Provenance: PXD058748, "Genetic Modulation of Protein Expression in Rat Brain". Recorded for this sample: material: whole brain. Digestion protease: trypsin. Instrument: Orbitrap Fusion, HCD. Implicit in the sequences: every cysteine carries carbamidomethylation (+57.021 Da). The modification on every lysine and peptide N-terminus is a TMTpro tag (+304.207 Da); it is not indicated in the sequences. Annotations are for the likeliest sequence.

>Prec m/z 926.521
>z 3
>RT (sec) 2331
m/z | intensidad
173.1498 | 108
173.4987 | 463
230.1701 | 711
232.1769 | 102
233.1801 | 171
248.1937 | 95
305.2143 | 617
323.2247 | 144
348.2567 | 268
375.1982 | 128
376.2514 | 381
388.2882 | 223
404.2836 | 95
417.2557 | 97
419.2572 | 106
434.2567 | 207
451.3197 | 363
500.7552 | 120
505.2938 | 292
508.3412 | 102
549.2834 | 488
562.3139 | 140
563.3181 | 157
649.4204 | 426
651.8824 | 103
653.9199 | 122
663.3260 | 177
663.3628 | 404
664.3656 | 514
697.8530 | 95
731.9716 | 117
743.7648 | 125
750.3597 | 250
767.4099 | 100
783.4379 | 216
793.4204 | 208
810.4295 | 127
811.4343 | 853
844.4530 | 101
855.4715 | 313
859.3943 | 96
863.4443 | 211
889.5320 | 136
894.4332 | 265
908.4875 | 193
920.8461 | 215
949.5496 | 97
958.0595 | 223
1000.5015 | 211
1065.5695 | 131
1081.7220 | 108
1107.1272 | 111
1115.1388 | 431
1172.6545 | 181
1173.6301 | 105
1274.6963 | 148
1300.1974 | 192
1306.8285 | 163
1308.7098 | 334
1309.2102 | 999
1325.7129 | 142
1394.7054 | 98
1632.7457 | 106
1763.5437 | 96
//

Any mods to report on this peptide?
No modifications to list.

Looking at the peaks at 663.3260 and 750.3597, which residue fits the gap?
The two peaks differ by 87.0337; this matches serine (S), residue mass 87.0320.

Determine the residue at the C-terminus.
Lysine [K].

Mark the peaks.
451.3197 y1 | 649.4204 y3 | 1081.7220 y4 | 1306.8285 y6 | 653.9199 y6(2+) | 731.9716 y7(2+) | 889.5320 y9(2+) | 958.0595 y10(2+) | 1115.1388 y13(2+) | 743.7648 y13(3+) | 1172.6545 y14(2+) | 434.2567 b1 | 549.2834 b2 | 663.3260 b3 | 750.3597 b4 | 863.4443 b5 | 1000.5015 b6 | 500.7552 b6(2+) | 949.5496 y10-NH3(2+) | 920.8461 precursor-NH3(3+) | 305.2143 tag ion

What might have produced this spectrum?
  EDNSIHWERPQKPTK	secure